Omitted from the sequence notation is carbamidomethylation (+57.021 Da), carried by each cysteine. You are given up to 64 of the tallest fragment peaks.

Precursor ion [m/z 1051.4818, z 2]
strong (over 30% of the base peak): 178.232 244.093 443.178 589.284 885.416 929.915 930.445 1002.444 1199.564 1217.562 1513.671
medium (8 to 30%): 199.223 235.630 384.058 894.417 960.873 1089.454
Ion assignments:
| m/z | ion |
|---|---|
| 244.09 | b3 |
| 443.18 | int. PSEE |
| 589.28 | y5 |
| 885.42 | y17-H2O^2 |
| 894.42 | y17^2 |
| 1089.45 | y11 |
| 1199.56 | b12 |
| 1217.56 | y12 |
| 1513.67 | b16 |
Candidates, best first: {"AGDAPSEEKKGEGDAAPSEEK": "fairly confident"}
Modified residues: none | Formula: C85H136N24O38 | Precursor mass error: +2.0 ppm | Explained intensity: 60% | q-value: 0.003 | From protein: Neuromodulin (Gap43, P06837) | Protein positions: 105-125 | Taxon: Mus musculus | Observed mass: 2100.949 Da

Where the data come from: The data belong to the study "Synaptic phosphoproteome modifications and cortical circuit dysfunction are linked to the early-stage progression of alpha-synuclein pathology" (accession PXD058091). The sample originates from Mus musculus. Experimental condition: strain: C57; material: sensorimotor cortex homogenate; treatment: monomeric alpha-synuclein (control); time: 3 months post-injection; extract: phosphopeptide enrichment (PolyMAC). The protein sample was treated with trypsin for digestion. Fragmentation: HCD; instrument: Orbitrap Fusion Lumos.